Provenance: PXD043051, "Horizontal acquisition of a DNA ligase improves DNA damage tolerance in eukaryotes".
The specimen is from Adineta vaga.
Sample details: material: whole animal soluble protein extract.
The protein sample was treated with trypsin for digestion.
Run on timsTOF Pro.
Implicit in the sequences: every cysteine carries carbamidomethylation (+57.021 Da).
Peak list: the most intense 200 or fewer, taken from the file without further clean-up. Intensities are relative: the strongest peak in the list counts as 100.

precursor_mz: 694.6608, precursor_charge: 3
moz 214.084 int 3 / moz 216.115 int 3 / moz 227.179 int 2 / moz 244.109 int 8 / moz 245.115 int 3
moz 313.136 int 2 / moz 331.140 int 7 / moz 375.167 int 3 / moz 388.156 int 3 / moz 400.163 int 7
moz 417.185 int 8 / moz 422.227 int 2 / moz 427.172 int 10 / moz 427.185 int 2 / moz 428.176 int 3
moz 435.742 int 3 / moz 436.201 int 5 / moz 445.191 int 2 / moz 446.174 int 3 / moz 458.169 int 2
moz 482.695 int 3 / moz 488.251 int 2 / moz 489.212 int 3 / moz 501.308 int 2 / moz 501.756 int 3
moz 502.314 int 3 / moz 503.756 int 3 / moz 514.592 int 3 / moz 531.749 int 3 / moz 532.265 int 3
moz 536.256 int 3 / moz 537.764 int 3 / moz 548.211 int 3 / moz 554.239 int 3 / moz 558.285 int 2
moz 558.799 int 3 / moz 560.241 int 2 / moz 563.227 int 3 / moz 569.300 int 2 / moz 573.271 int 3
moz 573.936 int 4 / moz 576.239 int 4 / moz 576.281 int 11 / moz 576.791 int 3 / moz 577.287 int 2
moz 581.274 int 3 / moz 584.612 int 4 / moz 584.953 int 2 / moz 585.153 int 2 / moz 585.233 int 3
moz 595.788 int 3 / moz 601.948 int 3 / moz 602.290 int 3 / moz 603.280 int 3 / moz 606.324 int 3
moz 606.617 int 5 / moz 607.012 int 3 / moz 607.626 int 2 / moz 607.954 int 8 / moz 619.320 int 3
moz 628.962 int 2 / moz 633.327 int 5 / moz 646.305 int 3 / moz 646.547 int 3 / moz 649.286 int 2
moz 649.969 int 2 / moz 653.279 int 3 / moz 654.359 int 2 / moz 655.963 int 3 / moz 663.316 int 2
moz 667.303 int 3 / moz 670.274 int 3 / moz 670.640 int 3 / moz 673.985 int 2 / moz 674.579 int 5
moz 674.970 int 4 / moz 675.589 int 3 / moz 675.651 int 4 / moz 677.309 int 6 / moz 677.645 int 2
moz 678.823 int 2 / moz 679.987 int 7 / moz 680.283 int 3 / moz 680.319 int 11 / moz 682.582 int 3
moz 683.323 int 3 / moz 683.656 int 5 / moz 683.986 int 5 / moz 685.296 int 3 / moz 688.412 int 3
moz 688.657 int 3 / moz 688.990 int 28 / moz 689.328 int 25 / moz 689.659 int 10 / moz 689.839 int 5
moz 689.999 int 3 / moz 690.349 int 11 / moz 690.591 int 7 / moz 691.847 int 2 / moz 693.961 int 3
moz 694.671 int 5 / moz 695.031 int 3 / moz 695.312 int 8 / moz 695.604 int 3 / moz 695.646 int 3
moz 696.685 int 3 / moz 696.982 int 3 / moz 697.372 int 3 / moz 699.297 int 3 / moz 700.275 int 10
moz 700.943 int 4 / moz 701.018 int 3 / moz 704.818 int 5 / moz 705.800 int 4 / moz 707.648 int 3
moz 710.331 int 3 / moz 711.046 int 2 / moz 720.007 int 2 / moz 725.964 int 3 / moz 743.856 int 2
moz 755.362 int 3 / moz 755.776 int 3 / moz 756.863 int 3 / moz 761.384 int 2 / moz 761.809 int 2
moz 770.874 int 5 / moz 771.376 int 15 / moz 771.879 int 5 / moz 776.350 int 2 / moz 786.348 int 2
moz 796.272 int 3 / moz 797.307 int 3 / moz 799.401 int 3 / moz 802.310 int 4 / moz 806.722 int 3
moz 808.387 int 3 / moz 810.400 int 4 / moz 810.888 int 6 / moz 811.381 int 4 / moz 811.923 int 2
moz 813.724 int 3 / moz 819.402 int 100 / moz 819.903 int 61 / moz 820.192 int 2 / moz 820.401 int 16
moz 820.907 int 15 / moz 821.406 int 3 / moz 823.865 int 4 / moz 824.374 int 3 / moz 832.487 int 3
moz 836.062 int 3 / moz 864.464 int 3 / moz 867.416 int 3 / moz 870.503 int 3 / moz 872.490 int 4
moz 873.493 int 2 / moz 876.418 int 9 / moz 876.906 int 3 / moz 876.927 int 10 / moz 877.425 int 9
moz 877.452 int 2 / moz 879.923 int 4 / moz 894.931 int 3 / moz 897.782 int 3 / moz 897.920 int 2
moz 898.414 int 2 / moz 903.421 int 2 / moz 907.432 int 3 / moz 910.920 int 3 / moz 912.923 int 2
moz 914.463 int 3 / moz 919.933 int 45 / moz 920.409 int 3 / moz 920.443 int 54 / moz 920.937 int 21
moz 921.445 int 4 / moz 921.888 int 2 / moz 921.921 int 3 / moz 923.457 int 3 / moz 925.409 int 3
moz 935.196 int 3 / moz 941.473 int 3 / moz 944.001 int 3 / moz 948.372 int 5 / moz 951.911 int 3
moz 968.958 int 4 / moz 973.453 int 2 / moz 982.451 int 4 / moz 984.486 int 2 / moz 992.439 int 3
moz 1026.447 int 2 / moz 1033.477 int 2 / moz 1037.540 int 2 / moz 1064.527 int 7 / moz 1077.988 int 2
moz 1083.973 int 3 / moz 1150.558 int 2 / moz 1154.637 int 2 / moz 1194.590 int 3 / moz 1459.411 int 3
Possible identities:
1. GWSNPYNISGEDRPFSAGK - high, 90%
Modifications: none
Theoretical neutral mass: 2080.9603 Da
Mass error: +0.1 ppm
Share of listed intensity explained: 40%
Stretches of unproven order: Y6-I8, D12-R13, P14-K19
Peak assignments:
606.324 y(6)
877.452 y(8)
503.756 y(9)^2+
532.265 y(10)^2+
1150.558 y(11)
770.874 y(14)^2+
819.402 y(15)^2+
876.418 y(16)^2+
919.933 y(17)^2+
675.651 y(18)^3+
244.109 b(2)
331.140 b(3)
445.191 b(4)
810.400 y(15)-H2O^2+
810.888 y(15)-NH3^2+
867.416 y(16)-H2O^2+
910.920 y(17)-H2O^2+
427.172 b(4)-H2O
802.310 b(7)-NH3
216.115 a(2)
417.185 a(4)
688.657 prec-H2O^3+
688.990 prec-NH3^3+
375.167 int. NPY
488.251 int. PYNI
489.212 int. NPYN
428.176 b(4)-H2O 13C
689.328 prec-NH3^3+ 13C
689.659 prec-NH3^3+ 13C2
689.999 prec-NH3^3+ 13C3
819.903 y(15)^2+ 13C
820.401 y(15)^2+ 13C2
820.907 y(15)^2+ 13C3
876.927 y(16)^2+ 13C
877.425 y(16)^2+ 13C2